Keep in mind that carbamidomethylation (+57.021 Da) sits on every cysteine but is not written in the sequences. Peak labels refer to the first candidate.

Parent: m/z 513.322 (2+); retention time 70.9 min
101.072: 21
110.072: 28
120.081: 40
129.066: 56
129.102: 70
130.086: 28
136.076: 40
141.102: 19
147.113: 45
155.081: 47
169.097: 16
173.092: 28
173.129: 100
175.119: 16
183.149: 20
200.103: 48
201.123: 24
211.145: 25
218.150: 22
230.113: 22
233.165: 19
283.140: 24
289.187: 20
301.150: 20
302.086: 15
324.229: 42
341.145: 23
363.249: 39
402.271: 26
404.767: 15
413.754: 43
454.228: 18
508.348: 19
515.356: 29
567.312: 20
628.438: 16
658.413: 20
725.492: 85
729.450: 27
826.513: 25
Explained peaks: 147.113 = y1, 218.150 = y2, 289.187 = y3, 402.271 = y4, 515.356 = y5, 628.438 = y6, 725.492 = y7, 363.249 = y7^2, 129.066 = b2, 200.103 = b3, 301.150 = b4, 129.102 = y1-H2O, 130.086 = y1-NH3, 201.123 = y2-NH3, 404.767 = y8-H2O^2, 283.140 = b4-H2O, 101.072 = a2, 155.081 = int(AT-H2O), 173.092 = int(AT), 183.149 = int(PL-CO), 211.145 = int(PL), 230.113 = int(GAT), 324.229 = int(PLL), 508.348 = int(PLLLA)
Candidate: AGATPLLLAAK (prob. 0.99)
Calculated mass: 1024.6281 Da | Intensity explained: 63% | Bond coverage: 9 of 10 | Species: Chlamydomonas reinhardtii | Order not fixed by the main ion series: A1-G2

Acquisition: The material is from Chlamydomonas reinhardtii. Experimental condition: strain: 21gr (CC-1690, mt+); genotype: wild type; material: cilia. The digestion used trypsin. Spectra were recorded on Q Exactive HF using HCD fragmentation.